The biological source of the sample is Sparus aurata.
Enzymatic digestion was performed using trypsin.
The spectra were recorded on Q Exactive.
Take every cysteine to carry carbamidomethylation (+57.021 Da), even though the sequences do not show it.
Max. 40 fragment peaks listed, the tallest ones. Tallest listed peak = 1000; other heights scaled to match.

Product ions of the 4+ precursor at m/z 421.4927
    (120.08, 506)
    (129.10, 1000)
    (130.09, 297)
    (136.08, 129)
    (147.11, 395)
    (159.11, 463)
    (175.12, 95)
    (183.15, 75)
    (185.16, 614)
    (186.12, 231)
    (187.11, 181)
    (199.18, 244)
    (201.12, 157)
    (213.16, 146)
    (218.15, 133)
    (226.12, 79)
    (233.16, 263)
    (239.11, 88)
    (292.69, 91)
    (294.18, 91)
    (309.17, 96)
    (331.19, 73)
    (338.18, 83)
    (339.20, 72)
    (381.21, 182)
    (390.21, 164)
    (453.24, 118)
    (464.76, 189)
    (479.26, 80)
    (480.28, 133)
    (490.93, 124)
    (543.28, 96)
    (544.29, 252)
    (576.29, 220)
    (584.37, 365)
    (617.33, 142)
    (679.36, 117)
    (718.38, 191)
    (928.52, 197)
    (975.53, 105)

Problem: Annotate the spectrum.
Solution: 129.10 is y1-18, 185.16 is a2, 147.11 is y1, 130.09 is y1-17, 186.12 is internal GK, 928.52 is y8, 718.38 is y6, 464.76 is y8^2, 381.21 is y3, 201.12 is y2-17, 213.16 is b2, 617.33 is y5, 218.15 is y2, 480.28 is y4, 136.08 is Imm-Y, 490.93 is y13^3, 453.24 is y12^3, 679.36 is y12^2, 309.17 is y5^2, 239.11 is internal TH, 338.18 is internal THV

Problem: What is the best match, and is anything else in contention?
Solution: VLLGKDEPLTHVYAK (prob. 99%)

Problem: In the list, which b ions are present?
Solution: b2.